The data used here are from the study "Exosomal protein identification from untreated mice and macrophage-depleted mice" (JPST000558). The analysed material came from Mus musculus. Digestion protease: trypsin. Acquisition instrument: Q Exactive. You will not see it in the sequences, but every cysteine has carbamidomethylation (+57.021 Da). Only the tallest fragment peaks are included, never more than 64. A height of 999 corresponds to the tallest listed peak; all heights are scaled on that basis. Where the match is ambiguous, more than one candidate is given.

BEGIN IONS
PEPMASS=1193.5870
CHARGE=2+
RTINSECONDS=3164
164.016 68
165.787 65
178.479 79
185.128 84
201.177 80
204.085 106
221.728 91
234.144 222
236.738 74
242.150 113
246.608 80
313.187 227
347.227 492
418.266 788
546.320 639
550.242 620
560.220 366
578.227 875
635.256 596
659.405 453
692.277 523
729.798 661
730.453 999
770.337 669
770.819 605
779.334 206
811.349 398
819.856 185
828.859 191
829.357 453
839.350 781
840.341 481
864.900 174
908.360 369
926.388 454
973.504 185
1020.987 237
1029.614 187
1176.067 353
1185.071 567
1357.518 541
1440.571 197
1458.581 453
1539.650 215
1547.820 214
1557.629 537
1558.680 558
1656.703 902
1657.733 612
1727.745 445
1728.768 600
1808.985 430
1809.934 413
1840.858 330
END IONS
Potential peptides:
1. (-17.03)-QQNSHGGFSSTQDTVVALQALSK, almost certain
Elemental formula: C101H160N30O37
Share of listed intensity explained: 74%
Backbone bonds with an ion: 15 of 22
From protein: Pregnancy zone protein (Pzp, Q61838)
Position in protein: 1259-1281
Organism: Mus musculus
Fragment matches: 185.13: int AL, 234.14: y2, 242.15: int LQ, 313.19: int ALQ, 347.23: y3, 418.27: y4, 546.32: y5, 560.22: b5-H2O, 578.23: b5, 635.26: b6, 659.41: y6, 692.28: b7, 729.80: b14^2, 730.45: y7, 770.34: b15-H2O^2, 770.82: b15-NH3^2, 779.33: b15^2, 811.35: a8, 819.86: b16-H2O^2, 828.86: b16^2, 839.35: b8, 908.36: b9-H2O, 926.39: b9, 973.50: y19^2, 1029.61: y10, 1185.07: p-NH3^2, 1357.52: b13, 1440.57: b14-H2O, 1458.58: b14, 1539.65: b15-H2O, 1547.82: y15, 1557.63: b15, 1656.70: b16, 1727.75: b17, 1840.86: b18